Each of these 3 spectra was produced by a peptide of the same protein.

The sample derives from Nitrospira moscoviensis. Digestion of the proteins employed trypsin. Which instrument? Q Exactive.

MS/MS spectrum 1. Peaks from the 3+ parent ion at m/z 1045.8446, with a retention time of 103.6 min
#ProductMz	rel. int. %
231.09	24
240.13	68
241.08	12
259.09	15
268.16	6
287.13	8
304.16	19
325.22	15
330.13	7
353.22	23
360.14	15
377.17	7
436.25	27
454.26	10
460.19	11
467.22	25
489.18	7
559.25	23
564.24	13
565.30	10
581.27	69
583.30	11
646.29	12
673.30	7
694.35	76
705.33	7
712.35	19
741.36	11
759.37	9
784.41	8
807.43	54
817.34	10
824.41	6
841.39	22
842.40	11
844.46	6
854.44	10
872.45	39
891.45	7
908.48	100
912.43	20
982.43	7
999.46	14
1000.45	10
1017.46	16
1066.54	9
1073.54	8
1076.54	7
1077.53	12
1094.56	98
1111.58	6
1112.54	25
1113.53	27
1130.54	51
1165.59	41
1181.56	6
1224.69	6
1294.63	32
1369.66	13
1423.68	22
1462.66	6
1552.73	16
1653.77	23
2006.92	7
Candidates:
1. NGSPGTGM(+15.99)VSLIPAAITEEEAWTIINYER (confidence 98%)
Assignments: internal TE 231.09 | internal PAA 240.13 | internal EE-H2O 241.08 | internal EE 259.09 | y2-NH3 287.13 | y2 304.16 | internal EEA 330.13 | internal IPAA 353.22 | internal TEE 360.14 | internal PAAIT 454.26 | internal PGTGM(+15.99) 460.19 | y3 467.22 | internal TEEE 489.18 | internal PGTGM(+15.99)V 559.25 | y4-NH3 564.24 | y4 581.27 | y9 2+ 583.30 | y5 694.35 | y11 2+ 712.35 | y6 807.43 | b9 817.34 | y7-NH3 891.45 | y7 908.48 | b11 1017.46 | b12-CH4SO 1066.54 | y8-H2O 1076.54 | y8-NH3 1077.53 | y8 1094.56 | b12-H2O 1112.54 | b12-NH3 1113.53 | b12 1130.54 | y9 1165.59 | y10 1294.63 | b15 1369.66 | y11 1423.68 | y12 1552.73 | y13 1653.77

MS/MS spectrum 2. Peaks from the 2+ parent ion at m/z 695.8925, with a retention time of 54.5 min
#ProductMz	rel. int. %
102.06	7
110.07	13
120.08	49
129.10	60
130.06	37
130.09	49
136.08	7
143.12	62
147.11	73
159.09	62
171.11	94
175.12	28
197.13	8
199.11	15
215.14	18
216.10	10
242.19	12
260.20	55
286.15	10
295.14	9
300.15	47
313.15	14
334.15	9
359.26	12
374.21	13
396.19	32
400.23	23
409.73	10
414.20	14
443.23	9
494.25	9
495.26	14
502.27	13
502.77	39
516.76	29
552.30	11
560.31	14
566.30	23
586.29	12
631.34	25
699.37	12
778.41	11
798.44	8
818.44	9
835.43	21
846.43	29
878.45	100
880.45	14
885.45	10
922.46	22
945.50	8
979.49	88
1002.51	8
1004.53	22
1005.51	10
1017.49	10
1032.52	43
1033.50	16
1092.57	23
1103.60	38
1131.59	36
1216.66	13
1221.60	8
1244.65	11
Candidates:
1. RKDGELFWVIK (confidence 99%)
Assignments: immonium E 102.06 | immonium F 120.08 | y1-H2O 129.10 | y1-NH3 130.09 | y1 147.11 | immonium W 159.09 | y2-H2O 242.19 | y2 260.20 | y3 359.26 | b3 400.23 | b8 2+ 516.76 | b9 2+ 566.30 | b5 586.29 | b6 699.37 | b7 846.43 | a8 1004.53 | b8 1032.52 | a9 1103.60 | b9 1131.59 | y10-H2O 1216.66
Another precursor seems to contribute: AVEIGSGFASVAQR/2 at m/z 696.36, with b2 171.11 | y1 175.12 | b3 300.15 | y3 374.21 | y5 560.31 | y8 835.43 | y9 922.46 | y10 979.49 | y11 1092.57

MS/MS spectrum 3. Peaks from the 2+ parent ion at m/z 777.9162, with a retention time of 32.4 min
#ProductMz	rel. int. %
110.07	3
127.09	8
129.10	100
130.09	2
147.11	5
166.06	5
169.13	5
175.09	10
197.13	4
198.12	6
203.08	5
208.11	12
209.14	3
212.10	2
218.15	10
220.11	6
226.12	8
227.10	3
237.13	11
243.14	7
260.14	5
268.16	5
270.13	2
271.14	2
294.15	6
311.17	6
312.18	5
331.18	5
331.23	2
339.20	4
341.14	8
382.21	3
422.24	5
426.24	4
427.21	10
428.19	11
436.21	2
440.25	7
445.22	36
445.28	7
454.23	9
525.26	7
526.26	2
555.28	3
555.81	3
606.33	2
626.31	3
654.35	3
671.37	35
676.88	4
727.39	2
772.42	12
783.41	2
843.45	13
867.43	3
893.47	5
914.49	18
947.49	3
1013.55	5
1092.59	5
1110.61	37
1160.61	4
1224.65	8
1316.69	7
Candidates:
1. AMKNPVAATPENIAK (confidence 99%)
Assignments: y1-H2O 129.10 | y1-NH3 130.09 | y1 147.11 | internal PV-CO 169.13 | a2 175.09 | internal PV 197.13 | b2 203.08 | internal NP 212.10 | y2 218.15 | internal PE 227.10 | internal KN 243.14 | internal MK 260.14 | internal PVA 268.16 | internal NPV 311.17 | b3 331.18 | y3 331.23 | internal PVAA 339.20 | internal PEN 341.14 | internal NPVA 382.21 | y8 2+ 422.24 | b4-H2O 427.21 | b4-NH3 428.19 | internal PVAAT 440.25 | b4 445.22 | y4 445.28 | internal PENI 454.23 | internal PENIA 525.26 | y11 2+ 555.81 | y6-NH3 654.35 | y6 671.37 | y13 2+ 676.88 | y7 772.42 | b8 783.41 | y8 843.45 | b9-NH3 867.43 | y9 914.49 | y10 1013.55 | y11-H2O 1092.59 | y11 1110.61 | y12 1224.65

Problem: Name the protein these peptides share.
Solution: Putative Monoheme cytochrome c (NITMOv2_3685, A0A0K2GHH6).

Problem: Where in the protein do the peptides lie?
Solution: AMKNPVAATPENIAK (44-58), RKDGELFWVIK (103-113), NGSPGTGMVSLIPAAITEEEAWTIINYER (114-142).

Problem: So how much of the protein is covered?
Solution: Coverage by residue: 55 of 149 (37%).